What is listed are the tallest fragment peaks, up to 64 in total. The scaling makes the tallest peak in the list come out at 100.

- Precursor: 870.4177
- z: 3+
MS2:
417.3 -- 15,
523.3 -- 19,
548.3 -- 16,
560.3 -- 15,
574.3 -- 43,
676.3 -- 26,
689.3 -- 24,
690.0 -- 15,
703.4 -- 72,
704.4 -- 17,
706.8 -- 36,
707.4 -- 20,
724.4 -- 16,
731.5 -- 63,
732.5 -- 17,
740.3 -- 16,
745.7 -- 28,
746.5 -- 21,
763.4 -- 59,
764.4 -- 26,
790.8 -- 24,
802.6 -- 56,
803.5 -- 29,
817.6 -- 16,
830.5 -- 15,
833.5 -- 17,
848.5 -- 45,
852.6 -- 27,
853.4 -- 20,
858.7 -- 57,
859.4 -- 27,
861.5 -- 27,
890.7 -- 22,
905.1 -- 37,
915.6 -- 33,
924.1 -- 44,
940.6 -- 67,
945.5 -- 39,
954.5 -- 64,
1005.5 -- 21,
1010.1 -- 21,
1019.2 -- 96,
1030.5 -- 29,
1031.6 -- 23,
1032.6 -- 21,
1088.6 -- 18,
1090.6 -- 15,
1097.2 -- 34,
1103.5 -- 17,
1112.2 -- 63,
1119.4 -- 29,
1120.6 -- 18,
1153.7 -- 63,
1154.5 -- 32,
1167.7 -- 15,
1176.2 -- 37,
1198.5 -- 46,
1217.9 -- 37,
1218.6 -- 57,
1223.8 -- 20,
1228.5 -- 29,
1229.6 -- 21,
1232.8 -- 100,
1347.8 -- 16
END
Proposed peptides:
  LYQQLDDKDEEINELSQMIER | 0.99
Precursor error: -0.5 ppm; From protein: Kinesin-like protein (A0A8W8M462); Position in protein: 425-445; Stretches of unproven order: L1-Q3, Q4-E11, I12-N13, E14-L15
Assignments:
y10: 1232.8
b19++: 1153.7
y6: 763.4
b15++: 924.1
b20++: 1217.9
b18++: 1097.2
b9 or y9: 1119.4
y12++ or b12++: 745.7
y5: 676.3
y6 isotope: 764.4
b11++: 689.3
y8: 1005.5
y18++: 1103.5
y4: 548.3
y3: 417.3
b9++ or y9++: 560.3

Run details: Source organism: Magallana gigas. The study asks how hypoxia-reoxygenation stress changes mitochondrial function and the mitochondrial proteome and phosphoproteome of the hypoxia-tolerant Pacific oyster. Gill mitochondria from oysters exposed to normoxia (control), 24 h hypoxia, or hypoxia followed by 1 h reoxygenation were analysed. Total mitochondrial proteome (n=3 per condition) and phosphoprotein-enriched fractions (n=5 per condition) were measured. Proteins were cut into peptides with trypsin. Fragment m/z values are accurate only to about 0.5.